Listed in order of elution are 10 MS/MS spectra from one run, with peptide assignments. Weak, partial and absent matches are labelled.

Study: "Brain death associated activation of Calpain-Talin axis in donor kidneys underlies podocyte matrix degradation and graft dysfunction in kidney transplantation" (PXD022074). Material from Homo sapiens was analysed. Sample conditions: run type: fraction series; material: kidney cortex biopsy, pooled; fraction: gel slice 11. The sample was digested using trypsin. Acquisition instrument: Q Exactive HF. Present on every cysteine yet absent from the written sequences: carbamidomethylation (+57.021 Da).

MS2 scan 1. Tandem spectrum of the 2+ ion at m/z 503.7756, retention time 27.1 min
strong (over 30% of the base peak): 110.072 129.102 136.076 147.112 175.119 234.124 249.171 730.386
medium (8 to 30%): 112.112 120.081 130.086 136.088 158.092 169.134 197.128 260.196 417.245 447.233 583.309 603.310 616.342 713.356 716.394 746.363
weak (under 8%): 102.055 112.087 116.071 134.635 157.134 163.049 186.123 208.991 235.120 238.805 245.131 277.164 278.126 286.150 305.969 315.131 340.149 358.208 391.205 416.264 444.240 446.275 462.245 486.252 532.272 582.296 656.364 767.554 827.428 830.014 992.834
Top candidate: (+26)-IHNAELQR
Est. probability: 55%
Could also be: another sequence or form (45%)
Interpreted peaks:
102.055: immonium E
110.072: immonium H
112.087: immonium R-NH3
112.112: a1
158.092: y1-NH3
175.119: y1
249.171: a2
277.164: b2
286.150: y2-NH3
315.131: internal NAE
391.205: b3
416.264: y3
444.240: b4-H2O
462.245: b4
616.342: y5
713.356: y6-NH3
730.386: y6

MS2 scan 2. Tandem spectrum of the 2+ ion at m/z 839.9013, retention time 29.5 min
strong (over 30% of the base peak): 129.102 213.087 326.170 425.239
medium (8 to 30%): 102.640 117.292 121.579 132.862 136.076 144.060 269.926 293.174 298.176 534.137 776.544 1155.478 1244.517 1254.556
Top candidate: (+26)-EGIVVESNHDSHMAK
Est. probability: 40%
Could also be: another sequence or form (60%)
Interpreted peaks:
129.102: y1-H2O
213.087: b2
298.176: a3
326.170: b3
425.239: b4
1155.478: y10
1254.556: y11

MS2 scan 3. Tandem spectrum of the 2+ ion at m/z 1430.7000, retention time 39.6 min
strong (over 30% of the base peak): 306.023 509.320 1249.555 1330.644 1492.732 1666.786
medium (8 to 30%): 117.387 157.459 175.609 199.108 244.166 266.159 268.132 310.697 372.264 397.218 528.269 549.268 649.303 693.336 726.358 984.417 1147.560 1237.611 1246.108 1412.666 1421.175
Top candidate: EAPAPTPTSLEVSSPPDTTEEVDHKPK with an M+1 precursor
Est. probability: 60%
Could also be: another sequence or form (40%)
Interpreted peaks:
199.108: internal PT
244.166: y2
266.159: internal HK
372.264: y3
509.320: y4
528.269: internal PTSLE
549.268: b6-H2O
1237.611: y23-NH3++
1246.108: y23++
1421.175: p-H2O++
1492.732: y13
1666.786: y15

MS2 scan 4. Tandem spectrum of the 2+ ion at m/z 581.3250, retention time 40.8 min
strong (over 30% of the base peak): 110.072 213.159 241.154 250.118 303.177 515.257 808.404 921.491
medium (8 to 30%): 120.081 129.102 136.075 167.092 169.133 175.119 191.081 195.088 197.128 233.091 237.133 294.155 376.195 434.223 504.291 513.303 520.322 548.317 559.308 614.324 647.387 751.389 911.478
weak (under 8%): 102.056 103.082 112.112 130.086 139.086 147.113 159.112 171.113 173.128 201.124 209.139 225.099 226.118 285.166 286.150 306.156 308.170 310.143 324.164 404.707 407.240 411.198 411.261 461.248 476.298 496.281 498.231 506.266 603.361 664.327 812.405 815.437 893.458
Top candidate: (+26)-TLIGHVPDQR
Est. probability: 80%
Could also be: another sequence or form (20%)
Interpreted peaks:
110.072: immonium H
167.092: internal GH-CO
169.133: internal VP-CO
171.113: internal IG
175.119: y1
195.088: internal GH
197.128: internal VP
209.139: internal HV-CO
213.159: a2
237.133: internal HV
241.154: b2
285.166: y2-H2O
286.150: y2-NH3
294.155: internal GHV
303.177: y2
308.170: internal IGH
376.195: y6++
404.707: y7++
407.240: internal IGHV
411.261: b4
461.248: y8++
498.231: y4-NH3
515.257: y4
520.322: a5
548.317: b5
614.324: y5
647.387: b6
751.389: y6
808.404: y7
921.491: y8

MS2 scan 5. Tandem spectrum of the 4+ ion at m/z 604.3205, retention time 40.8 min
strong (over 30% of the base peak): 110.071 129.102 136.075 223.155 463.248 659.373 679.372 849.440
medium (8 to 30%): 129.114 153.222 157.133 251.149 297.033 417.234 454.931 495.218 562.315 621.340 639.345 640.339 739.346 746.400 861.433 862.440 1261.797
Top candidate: HIEN(deam)GKGDKIAIIYDSPVTNTK
Est. probability: 90%
Mods: deamidation on N4; Calculated monoisotopic mass: 2413.2489 Da; Explained intensity: 65%
Interpreted peaks:
110.071: immonium H
129.102: y1-H2O
136.075: immonium Y
223.155: a2
251.149: b2
463.248: y4
495.218: b4
562.315: y5
639.345: b12++
659.373: y6
746.400: y7
861.433: y8

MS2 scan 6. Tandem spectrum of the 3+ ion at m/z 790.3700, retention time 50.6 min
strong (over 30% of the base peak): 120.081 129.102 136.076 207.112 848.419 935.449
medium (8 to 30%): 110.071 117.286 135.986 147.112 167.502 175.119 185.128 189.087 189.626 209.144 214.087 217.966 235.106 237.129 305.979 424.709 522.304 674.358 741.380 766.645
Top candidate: YASIEKNGEFFM(ox)SPNDFVTR with an M+1 precursor
Est. probability: 65%
Could also be: YASIEKN(deam)GEFFM(ox)SPNDFVTR (25%)
The 1 Da shift has two readings: isotope or deamidation.
Interpreted peaks for the first candidate:
120.081: immonium F
136.076: immonium Y
175.119: y1
207.112: a2
235.106: b2
424.709: y7++
522.304: y4
674.358: b6-H2O
848.419: y7
935.449: y8

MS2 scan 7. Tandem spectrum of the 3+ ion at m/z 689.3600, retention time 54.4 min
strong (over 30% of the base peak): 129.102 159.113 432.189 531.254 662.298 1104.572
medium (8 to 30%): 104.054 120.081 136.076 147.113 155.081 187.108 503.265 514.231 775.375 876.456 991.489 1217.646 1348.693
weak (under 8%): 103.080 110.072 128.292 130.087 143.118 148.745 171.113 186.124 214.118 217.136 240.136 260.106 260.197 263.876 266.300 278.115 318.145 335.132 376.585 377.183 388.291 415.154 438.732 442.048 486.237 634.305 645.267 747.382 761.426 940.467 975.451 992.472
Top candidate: SVPGYNVMILDDNMQKLK with an M+1 precursor
Est. probability: 55%
Could also be: SVPGYN(deam)VMILDDNMQKLK (40%)
The 1 Da shift has two readings: isotope or deamidation.
Interpreted peaks for the first candidate:
104.054: immonium M
129.102: y1-H2O
130.087: y1-NH3
136.076: immonium Y
147.113: y1
155.081: internal PG
159.113: a2
186.124: internal NV-CO
187.108: b2
214.118: internal NV
260.106: internal MQ
260.197: y2
278.115: internal YN
318.145: internal PGY
335.132: internal GYN
377.183: internal YNV
388.291: y3
432.189: internal PGYN
438.732: y7++
486.237: b5-H2O
531.254: internal PGYNV
662.298: internal PGYNVM
761.426: y6
876.456: y7
991.489: y8
1104.572: y9
1217.646: y10
1348.693: y11

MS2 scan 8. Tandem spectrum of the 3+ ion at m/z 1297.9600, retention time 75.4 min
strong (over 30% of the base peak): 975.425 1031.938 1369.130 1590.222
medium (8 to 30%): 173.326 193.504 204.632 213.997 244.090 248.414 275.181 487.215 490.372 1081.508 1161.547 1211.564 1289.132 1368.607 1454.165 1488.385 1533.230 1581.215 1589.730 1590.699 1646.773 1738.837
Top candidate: DQTAALLN(deam)SAGLGAADLFVLPANCGSSDGCEELERLR
Est. probability: 85%
Could also be: another sequence or form (15%)
Mods: deamidation on N8; Calculated monoisotopic mass: 3890.8415 Da; Explained intensity: 55%
Interpreted peaks:
244.090: b2
487.215: b5
975.425: y17++
1081.508: y19++
1161.547: y9
1211.564: y21++
1368.607: y25++
1581.215: y30-H2O++
1590.222: y30++
1646.773: y31++
1738.837: y33++

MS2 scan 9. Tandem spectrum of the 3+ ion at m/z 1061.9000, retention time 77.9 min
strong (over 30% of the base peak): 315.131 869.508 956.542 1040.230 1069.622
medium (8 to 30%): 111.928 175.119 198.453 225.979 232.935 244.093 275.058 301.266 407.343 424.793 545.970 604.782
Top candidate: NEALAALLRDGETLEELM(ox)KLSPEELLLR with an M+1 precursor
Est. probability: 60%
Could also be: another sequence or form (40%)
Interpreted peaks:
175.119: y1
244.093: b2
315.131: b3
869.508: y7
956.542: y8
1069.622: y9

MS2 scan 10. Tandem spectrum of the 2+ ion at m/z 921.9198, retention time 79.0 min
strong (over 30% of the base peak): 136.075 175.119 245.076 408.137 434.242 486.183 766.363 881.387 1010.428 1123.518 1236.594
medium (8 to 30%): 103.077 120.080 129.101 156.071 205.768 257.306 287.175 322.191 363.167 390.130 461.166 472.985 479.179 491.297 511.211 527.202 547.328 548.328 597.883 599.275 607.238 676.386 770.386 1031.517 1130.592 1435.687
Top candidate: (ac)-SDYAQLLEDMQNAFR
Est. probability: 55%
Could also be: another sequence or form (45%)
Interpreted peaks:
120.080: immonium F
136.075: immonium Y
175.119: y1
245.076: b2
322.191: y2
363.167: internal YAQ
390.130: b3-H2O
408.137: b3
461.166: b4-H2O
479.179: b4
607.238: b5
766.363: y6
881.387: y7
1010.428: y8
1123.518: y9
1236.594: y10
1435.687: y12